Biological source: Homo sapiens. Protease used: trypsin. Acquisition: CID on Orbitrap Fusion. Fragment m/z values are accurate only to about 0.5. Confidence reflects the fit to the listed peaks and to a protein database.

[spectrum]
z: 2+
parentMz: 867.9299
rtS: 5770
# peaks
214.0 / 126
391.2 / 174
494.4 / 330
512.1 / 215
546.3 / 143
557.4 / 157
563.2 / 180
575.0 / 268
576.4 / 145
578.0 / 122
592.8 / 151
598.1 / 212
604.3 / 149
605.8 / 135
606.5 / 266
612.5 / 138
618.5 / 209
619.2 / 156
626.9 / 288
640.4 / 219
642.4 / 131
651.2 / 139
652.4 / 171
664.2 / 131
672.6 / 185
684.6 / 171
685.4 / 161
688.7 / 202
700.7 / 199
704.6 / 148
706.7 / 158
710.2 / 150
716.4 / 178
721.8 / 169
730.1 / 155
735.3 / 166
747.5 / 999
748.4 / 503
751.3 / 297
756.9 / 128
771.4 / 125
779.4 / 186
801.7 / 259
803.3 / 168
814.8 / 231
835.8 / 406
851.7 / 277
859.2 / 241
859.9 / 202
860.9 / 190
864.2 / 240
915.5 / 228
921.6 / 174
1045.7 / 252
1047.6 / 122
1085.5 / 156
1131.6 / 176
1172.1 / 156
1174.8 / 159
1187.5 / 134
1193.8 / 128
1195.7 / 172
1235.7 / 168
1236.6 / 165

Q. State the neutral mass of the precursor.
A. It is 1733.845 Da, since (m/z − 1.00728) × 2 gives that value.

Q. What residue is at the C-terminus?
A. It is lysine (K).

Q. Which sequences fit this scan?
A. QLPAFQEGIM(ox)SWSPK
Probability: 90%

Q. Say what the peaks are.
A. y13^2 747.5, y6 751.3, y7 864.2, b10 1131.6, b5 557.4, y5 604.3, a2 214.0

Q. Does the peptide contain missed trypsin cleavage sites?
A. Count: 0.